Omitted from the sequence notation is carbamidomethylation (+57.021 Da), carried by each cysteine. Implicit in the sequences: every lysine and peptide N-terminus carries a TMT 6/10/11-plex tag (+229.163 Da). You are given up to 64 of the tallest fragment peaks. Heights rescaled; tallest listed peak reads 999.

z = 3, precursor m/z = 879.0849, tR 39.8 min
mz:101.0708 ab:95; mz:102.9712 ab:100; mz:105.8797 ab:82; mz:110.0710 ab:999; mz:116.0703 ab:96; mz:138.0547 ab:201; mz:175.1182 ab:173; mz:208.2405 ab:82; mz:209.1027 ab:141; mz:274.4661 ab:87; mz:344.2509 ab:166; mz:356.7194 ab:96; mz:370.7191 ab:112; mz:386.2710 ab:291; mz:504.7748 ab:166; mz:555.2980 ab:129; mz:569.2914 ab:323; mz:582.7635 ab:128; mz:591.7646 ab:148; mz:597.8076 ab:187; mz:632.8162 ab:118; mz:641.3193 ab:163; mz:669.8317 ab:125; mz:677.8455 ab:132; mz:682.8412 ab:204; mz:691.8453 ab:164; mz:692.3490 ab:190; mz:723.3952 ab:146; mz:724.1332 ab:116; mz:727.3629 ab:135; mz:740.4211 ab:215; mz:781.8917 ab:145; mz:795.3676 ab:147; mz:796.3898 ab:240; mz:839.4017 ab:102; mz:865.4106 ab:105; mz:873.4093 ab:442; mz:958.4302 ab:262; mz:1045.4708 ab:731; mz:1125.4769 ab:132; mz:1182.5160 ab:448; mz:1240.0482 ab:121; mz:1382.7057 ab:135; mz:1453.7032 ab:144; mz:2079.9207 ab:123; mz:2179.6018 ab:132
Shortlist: {"RPGAEPGNEGSTAHSYNQYSQR": "99%"}
Modified residues: only the fixed ones
Theoretical neutral mass: 2634.2374 Da
Share of listed intensity explained: 74%
Bonds covered: 12 of 21
Measured neutral mass: 2634.233 Da
Marked peaks:
mz,ion
110.0710,imm H
1045.4708,y8+
1182.5160,y9+
873.4093,p-NH3+++
569.2914,b9++
386.2710,b1+
958.4302,y7+
740.4211,b5+
682.8412,b12-H2O++
692.3490,b12++ iso1
597.8076,b10++
175.1182,y1+
504.7748,b8++
691.8453,b12++
641.3193,b11++
591.7646,y9++
795.3676,y6+
723.3952,b5-NH3+
1453.7032,b13+
209.1027,int AH
727.3629,b13++
1382.7057,b12+
1125.4769,y21++
582.7635,y9-H2O++
632.8162,b11-NH3++
370.7191,b5++
839.4017,b15++
101.0708,imm Q

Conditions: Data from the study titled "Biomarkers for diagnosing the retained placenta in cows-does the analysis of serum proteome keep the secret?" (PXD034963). Sample: Bos taurus. Conditions of this sample: material: serum; time: 12-24 h after calving; mixed groups: retained placenta and physiologic puerperium samples plus pooled internal standard. Protease: trypsin. The instrument used was Q Exactive.